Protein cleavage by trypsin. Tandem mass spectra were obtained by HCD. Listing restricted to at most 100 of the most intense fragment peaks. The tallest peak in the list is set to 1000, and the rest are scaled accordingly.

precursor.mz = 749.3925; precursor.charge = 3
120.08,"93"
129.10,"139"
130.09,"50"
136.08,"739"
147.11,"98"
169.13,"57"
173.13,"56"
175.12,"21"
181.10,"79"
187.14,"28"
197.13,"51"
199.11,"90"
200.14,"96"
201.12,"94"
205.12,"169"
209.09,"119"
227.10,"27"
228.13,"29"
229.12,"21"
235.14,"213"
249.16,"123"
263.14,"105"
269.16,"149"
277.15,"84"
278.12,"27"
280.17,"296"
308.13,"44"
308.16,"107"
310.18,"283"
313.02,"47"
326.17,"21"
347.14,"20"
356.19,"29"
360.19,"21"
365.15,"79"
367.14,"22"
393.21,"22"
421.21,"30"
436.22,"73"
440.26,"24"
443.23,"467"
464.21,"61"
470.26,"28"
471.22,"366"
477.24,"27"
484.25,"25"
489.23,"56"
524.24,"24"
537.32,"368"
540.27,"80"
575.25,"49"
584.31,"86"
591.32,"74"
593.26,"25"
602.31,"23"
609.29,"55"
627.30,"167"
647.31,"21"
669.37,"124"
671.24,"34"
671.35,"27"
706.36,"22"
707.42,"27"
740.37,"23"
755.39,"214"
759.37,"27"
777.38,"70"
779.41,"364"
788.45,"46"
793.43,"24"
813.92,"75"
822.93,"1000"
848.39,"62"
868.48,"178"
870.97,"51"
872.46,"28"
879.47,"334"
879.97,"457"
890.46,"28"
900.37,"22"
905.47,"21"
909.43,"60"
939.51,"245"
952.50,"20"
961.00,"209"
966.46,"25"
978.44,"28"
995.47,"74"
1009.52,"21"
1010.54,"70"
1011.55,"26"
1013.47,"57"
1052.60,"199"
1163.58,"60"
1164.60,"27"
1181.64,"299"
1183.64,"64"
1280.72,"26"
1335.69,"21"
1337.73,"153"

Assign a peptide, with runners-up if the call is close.
EPVYLSGYGVELAIKSTEYK
Match confidence: 99%
Other contenders: none in contention

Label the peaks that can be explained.
147.11 -> y1 +K, 310.18 -> y2 +Y, 540.27 -> y4 +TE, 627.30 -> y5 +S, 755.39 -> y6 +K, 868.48 -> y7 +I, 939.51 -> y8 +A, 470.26 -> y8^2, 1052.60 -> y9 +L, 1181.64 -> y10 +E, 591.32 -> y10^2, 1280.72 -> y11 +V, 1337.73 -> y12 +G, 669.37 -> y12^2, 779.41 -> y14^2 +GY, 822.93 -> y15^2 +S, 879.47 -> y16^2 +L, 961.00 -> y17^2 +Y, 1010.54 -> y18^2 +V, 227.10 -> b2 +EP, 326.17 -> b3 +V, 489.23 -> b4 +Y, 909.43 -> b8, 966.46 -> b9 +G, 129.10 -> y1-H2O, 130.09 -> y1-NH3, 421.21 -> y3-H2O, 609.29 -> y5-H2O, 813.92 -> y15-H2O^2, 209.09 -> b2-H2O, 308.16 -> b3-H2O, 471.22 -> b4-H2O, 584.31 -> b5-H2O, 671.35 -> b6-H2O, 199.11 -> a2, 169.13 -> int PV-CO, 173.13 -> int LS-CO, 197.13 -> int PV, 201.12 -> int LS, 229.12 -> int VE, 235.14 -> int VY-CO, 249.16 -> int YL-CO, 263.14 -> int VY, 277.15 -> int YL, 278.12 -> int GYG, 308.13 -> int SGY, 360.19 -> int PVY, 365.15 -> int SGYG, 136.08 -> Y immonium, 879.97 -> y16^2 isotope

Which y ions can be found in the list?
y1, y2, y4, y5, y6, y7, y8, y9, y10, y11, y12, y14, y15, y16, y17 and y18.

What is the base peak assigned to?
m/z 822.93 is assigned as y15^2, that is, the last 15 residues (SGYGVELAIKSTEYK), charge 2+.